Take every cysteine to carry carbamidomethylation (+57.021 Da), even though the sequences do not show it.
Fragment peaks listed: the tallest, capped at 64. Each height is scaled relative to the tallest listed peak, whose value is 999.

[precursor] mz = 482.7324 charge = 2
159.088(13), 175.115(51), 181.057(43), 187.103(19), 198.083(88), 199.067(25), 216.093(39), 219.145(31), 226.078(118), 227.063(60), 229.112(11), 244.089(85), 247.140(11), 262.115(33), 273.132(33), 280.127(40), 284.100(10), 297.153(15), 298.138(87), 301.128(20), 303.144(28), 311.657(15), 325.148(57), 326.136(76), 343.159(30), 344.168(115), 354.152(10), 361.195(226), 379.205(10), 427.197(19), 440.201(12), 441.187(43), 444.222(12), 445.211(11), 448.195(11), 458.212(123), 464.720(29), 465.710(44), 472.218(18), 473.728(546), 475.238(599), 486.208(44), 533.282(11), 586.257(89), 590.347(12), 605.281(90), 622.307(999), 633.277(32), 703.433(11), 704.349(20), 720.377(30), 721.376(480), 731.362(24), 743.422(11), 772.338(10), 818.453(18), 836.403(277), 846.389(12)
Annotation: y1 at 175.115 | y2 at 361.195 | y3 at 475.238 | y4 at 622.307 | y4++ at 311.657 | y5 at 721.376 | y6 at 836.403 | b2 at 244.089 | b3 at 343.159 | y2-NH3 at 344.168 | y3-NH3 at 458.212 | y4-NH3 at 605.281 | y4-NH3++ at 303.144 | y5-NH3 at 704.349 | b2-H2O at 226.078 | b2-NH3 at 227.063 | b3-H2O at 325.148 | b3-NH3 at 326.136 | b4-H2O at 472.218 | b5-H2O at 586.257 | b6-H2O at 772.338 | a2 at 216.093 | precursor-H2O++ at 473.728 | internal NW-CO at 273.132 | internal NW at 301.128 | internal FNW at 448.195 | Imm-W at 159.088
Assignment: QDVFNWR 99%
PTMs: none
Chemical formula: C44H61N13O12
Calculated monoisotopic mass: 963.4563 Da
Mass error: -6.2 ppm
Explained intensity: 84%
Source protein: Internal virion protein (gp36, A9J7C3)
Organism: Pseudomonas phage

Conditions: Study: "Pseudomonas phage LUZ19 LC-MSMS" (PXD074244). Source species: Pseudomonas phage LUZ19. Cleaved with trypsin. Mass spectrometer used: impact II.